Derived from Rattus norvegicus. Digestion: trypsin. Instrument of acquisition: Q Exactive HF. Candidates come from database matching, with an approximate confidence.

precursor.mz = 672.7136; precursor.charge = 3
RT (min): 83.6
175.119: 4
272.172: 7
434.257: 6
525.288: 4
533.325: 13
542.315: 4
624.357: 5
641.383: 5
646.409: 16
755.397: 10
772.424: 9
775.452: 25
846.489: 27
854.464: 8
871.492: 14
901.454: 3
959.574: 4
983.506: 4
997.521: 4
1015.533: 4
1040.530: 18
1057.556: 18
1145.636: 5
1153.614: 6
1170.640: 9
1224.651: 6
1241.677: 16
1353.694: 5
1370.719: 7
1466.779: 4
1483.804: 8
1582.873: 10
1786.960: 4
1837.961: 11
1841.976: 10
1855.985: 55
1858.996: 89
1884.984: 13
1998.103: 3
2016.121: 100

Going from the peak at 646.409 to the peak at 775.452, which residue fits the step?
Gap 129.043: glutamate (E), residue mass 129.043.

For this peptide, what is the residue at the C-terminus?
R, that is, arginine.

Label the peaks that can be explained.
175.119 y(1) +R; 272.172 y(2) +P; 542.315 y(4) +NR; 641.383 y(5) +V; 772.424 y(6) +M; 871.492 y(7) +V; 1057.556 y(9) +GE; 1170.640 y(10) +L; 1241.677 y(11) +A; 1370.719 y(12) +E; 1483.804 y(13) +L; 1582.873 y(14) +V; 434.257 b(1) +(+304.21)-E; 533.325 b(2) +V; 646.409 b(3) +L; 775.452 b(4) +E; 846.489 b(5) +A; 959.574 b(6) +L; 1145.636 b(8) +GE; 525.288 y(4)-NH3; 624.357 y(5)-NH3; 755.397 y(6)-NH3; 854.464 y(7)-NH3; 983.506 y(8)-NH3; 1040.530 y(9)-NH3; 1153.614 y(10)-NH3; 1224.651 y(11)-NH3; 1353.694 y(12)-NH3; 1466.779 y(13)-NH3; 2016.121 precursor

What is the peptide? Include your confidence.
  (+304.21)-EVLEALGEVMVNRPR - 99%

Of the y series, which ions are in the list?
y1, y2, y4, y5, y6, y7, y9, y10, y11, y12, y13 and y14.

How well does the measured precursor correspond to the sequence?
The calculated m/z comes out at 672.7126, for an error of +1.6 ppm.

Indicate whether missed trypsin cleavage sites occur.
Zero.

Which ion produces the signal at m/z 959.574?
Assignment for m/z 959.574: b(6), i.e. the first 6 residues (EVLEAL), charge 1+.